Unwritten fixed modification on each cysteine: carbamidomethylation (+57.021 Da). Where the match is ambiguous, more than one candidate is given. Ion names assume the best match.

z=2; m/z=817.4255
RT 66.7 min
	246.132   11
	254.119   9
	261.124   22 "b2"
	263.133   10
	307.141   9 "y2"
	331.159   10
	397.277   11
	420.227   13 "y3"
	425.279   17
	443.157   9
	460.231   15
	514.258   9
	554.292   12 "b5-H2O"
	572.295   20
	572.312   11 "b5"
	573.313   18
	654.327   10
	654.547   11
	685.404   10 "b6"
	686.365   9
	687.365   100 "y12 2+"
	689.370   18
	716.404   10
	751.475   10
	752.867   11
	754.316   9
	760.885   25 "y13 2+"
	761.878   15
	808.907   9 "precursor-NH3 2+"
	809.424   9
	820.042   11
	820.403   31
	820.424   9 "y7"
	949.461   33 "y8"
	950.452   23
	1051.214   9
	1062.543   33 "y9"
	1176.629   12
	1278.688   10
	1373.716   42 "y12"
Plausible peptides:
- IM[+15.9949]PTLLEGLTELCK - confident, 99%
Mods: oxidation on M2
Calculated monoisotopic mass: 1632.8467 Da
Intensity explained: 49%
Cleavages seen: 7 of 13
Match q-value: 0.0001
Precursor neutral mass: 1632.836 Da
Termini: one end was not made by the enzyme
Residues whose order the peaks leave open: P3-L5, G8-E11, C13-K14

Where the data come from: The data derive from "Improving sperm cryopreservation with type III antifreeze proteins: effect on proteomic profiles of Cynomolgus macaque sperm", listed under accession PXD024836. Sample details: organism: Macaca fascicularis; material: sperm. The sample was digested using trypsin. Spectra from timsTOF Pro.